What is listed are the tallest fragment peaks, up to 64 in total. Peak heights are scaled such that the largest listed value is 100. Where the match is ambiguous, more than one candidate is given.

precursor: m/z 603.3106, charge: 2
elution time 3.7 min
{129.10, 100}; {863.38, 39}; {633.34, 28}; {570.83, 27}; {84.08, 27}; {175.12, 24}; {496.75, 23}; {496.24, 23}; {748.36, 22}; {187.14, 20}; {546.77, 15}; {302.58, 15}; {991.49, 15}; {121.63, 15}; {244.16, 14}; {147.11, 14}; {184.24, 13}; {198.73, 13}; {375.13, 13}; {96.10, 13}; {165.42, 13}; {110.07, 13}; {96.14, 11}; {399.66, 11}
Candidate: LTKDDGTSNVR, 99%
Mods: none | Molecular formula: C48H84N16O20 | Theoretical neutral mass: 1204.6048 Da | Mass error: +1.5 ppm | Precursor neutral mass: 1204.607 Da
Peak labels: y8 (863.38); y6 (633.34); K-NH3 immonium (84.08); y1 (175.12); y9++ isotope (496.75); y9++ (496.24); y7 (748.36); a2 (187.14); y10++ (546.77); y9 (991.49)

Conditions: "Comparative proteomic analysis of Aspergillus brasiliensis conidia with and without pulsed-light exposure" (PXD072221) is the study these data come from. The sample analysed here came from Aspergillus brasiliensis CBS 101740. Protein digestion was performed with trypsin. Acquisition instrument: Q Exactive HF.